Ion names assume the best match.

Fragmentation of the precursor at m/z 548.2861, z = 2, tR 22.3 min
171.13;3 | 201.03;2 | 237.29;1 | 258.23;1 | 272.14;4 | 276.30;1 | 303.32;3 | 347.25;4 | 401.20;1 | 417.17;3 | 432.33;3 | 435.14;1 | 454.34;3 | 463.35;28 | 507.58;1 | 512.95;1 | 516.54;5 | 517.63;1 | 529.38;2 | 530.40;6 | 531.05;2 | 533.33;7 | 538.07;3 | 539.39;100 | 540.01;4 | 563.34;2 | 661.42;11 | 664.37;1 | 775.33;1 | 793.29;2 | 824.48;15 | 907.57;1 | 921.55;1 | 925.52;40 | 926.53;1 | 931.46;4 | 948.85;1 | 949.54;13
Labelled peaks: 303.32 y3 +GVK | 432.33 y4 +E | 533.33 y5 +T | 661.42 y6 +Q | 824.48 y7 +Y | 925.52 y8 +T | 463.35 y8^2+ | 171.13 b2 +AV | 272.14 b3 +T | 563.34 b5 +YQ | 664.37 b6 +T | 793.29 b7 +E | 949.54 b9 +GV | 454.34 y8-H2O^2+ | 417.17 b4-H2O | 931.46 b9-H2O | 539.39 precursor-H2O^2+ | 926.53 y8 isotope
Likeliest peptide: AVTYQTEGVK
How sure: 0.99
PTMs: none | Chemical formula: C48H78N12O17 | Theoretical neutral mass: 1094.5608 Da | Mass error: -2.9 ppm | Organism: Bacteroides thetaiotaomicron | Order taken from the database: A1-V2, G8-V9

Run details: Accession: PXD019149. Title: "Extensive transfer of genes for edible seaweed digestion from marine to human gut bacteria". The sample comes from Bacteroides thetaiotaomicron. Recorded for this sample: strain: 3731. Enzymatic digestion was performed using trypsin. MS/MS on LTQ Orbitrap Classic, fragmentation by CID. Fragment m/z values are accurate only to about 0.5.